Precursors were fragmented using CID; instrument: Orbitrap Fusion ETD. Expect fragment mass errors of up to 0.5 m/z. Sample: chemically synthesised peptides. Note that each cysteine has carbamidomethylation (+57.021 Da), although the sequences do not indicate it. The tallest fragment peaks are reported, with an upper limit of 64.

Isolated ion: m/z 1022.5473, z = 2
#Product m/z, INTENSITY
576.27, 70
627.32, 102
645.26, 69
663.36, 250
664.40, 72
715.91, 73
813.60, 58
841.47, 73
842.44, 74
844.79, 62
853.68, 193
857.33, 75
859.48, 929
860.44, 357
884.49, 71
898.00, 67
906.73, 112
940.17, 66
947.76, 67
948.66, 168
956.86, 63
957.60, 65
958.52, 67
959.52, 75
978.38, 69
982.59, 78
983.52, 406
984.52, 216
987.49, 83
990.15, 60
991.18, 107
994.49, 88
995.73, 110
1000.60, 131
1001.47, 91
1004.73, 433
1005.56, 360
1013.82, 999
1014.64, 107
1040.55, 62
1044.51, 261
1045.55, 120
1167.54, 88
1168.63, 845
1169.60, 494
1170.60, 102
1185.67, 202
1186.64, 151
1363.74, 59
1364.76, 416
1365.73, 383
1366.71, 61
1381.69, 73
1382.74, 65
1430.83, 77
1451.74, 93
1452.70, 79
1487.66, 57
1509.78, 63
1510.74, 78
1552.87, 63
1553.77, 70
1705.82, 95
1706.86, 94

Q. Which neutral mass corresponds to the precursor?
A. 2043.080 Da, calculated as (m/z − 1.00728) × 2.

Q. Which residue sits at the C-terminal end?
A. The residue is leucine or isoleucine (L/I).

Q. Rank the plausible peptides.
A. QPIPVASHAVGQPVSTGGQTL
Estimated probability: 0.99
Not ruled out: n/a

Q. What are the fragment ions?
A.
576.27: y6
645.26: y7-H2O
663.36: y7
664.40: y7 iso1
841.47: y9-H2O
853.68: y18(2+)
859.48: y9
860.44: y9 iso1
884.49: b9-NH3
906.73: b19(2+)
958.52: y20(2+)
982.59: b10-H2O
983.52: b10-NH3
984.52: b10-NH3 iso1
987.49: y10
1000.60: b10
1001.47: b10 iso1
1013.82: p-H2O(2+)
1040.55: b11-NH3
1044.51: y11
1045.55: y11 iso1
1168.63: b12-NH3
1169.60: b12-NH3 iso1
1185.67: b12
1186.64: b12 iso1
1363.74: b14-H2O
1364.76: b14-NH3
1365.73: b14-NH3 iso1
1381.69: b14
1382.74: b14 iso1
1451.74: b15-NH3
1452.70: b15-NH3 iso1
1509.78: y16
1552.87: b16-NH3
1553.77: b16-NH3 iso1
1705.82: y18
1706.86: y18 iso1

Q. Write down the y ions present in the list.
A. y6, y7, y9, y10, y11, y16, y18 and y20.

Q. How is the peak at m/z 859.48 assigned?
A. The ion y9 gives the peak at m/z 859.48; it corresponds to the last 9 residues (PVSTGGQTL), charge 1+.

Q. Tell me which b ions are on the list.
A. b10, b12, b14 and b19.